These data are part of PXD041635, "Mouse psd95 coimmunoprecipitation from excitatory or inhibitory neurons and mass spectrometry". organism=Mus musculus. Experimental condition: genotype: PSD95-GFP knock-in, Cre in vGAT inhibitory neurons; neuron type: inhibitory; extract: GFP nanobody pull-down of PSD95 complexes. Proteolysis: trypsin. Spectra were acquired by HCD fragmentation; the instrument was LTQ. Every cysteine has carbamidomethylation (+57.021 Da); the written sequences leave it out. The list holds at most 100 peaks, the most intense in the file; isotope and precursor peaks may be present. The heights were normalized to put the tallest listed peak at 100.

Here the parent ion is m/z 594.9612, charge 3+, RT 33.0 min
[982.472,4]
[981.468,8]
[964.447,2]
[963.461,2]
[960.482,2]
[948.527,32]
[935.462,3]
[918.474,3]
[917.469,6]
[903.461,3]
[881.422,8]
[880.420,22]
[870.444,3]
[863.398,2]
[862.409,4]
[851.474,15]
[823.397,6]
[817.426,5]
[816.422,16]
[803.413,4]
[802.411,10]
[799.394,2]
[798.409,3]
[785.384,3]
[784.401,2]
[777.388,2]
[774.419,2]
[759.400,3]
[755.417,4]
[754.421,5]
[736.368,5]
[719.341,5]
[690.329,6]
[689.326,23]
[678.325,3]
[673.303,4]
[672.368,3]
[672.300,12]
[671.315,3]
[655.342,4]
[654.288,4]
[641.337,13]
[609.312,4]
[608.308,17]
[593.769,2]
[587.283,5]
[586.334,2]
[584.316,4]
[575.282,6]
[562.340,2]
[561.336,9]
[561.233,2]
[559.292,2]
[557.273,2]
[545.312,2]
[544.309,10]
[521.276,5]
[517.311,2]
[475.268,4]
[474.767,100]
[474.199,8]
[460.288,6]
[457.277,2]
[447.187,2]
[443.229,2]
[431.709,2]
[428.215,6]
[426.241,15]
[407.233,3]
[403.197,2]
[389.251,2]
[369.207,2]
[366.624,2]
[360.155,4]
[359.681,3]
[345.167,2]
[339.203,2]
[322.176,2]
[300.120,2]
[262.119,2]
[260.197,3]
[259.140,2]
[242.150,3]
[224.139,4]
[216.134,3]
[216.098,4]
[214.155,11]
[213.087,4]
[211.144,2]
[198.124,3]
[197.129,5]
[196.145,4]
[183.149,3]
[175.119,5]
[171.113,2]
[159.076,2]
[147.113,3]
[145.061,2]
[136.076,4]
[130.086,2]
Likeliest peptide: KSPDFNLTGSQSNM(ox)LK
Estimated confidence: 99%
Other candidates: -
Chemical formula: C75H123N21O27S
Precursor mass error: -0.0 ppm
Protein: Glutamate receptor ionotropic, NMDA 2A (Grin2a, P35436)
Position in protein: 881-896
Organism: Mus musculus
Residues whose order the peaks leave open: K1-S2, P3-D4
Identified fragments: 147.113: y1, 260.197: y2, 407.233: y3, 521.276: y4, 608.308: y5, 736.368: y6, 823.397: y7, 880.420: y8, 981.468: y9, 216.134: b2, 428.215: b4, 575.282: b5, 689.326: b6, 345.167: b6 2+, 802.411: b7, 903.461: b8, 960.482: b9, 130.086: y1-NH3, 457.277: y4-CH4SO, 544.309: y5-CH4SO, 672.368: y6-CH4SO, 719.341: y6-NH3, 359.681: y6-H2O 2+, 759.400: y7-CH4SO, 403.197: y7-H2O 2+, 816.422: y8-CH4SO, 862.409: y8-H2O, 863.398: y8-NH3, 431.709: y8-H2O 2+, 917.469: y9-CH4SO, 963.461: y9-H2O, 964.447: y9-NH3, 198.124: b2-H2O, 557.273: b5-H2O, 671.315: b6-H2O, 672.300: b6-NH3, 784.401: b7-H2O, 785.384: b7-NH3, 443.229: b8-H2O 2+, 774.419: a7, 300.120: int(SPD), 360.155: int(PDF), 447.187: int(SPDF), 474.199: int(PDFN), 587.283: int(PDFNL), 545.312: y5-CH4SO iso1, 609.312: y5 iso1, 673.303: b6-NH3 iso1, 690.329: b6 iso1, 803.413: b7 iso1, 817.426: y8-CH4SO iso1, 881.422: y8 iso1, 918.474: y9-CH4SO iso1, 982.472: y9 iso1
Further peaks fit a co-eluting peptide: QLPPLGPTNPR, 2+, precursor 595.34. Ions: 175.119: y1, 242.150: b2, 339.203: b3, 584.316: y5, 641.337: y6, 754.421: y7, 851.474: y8, 948.527: y9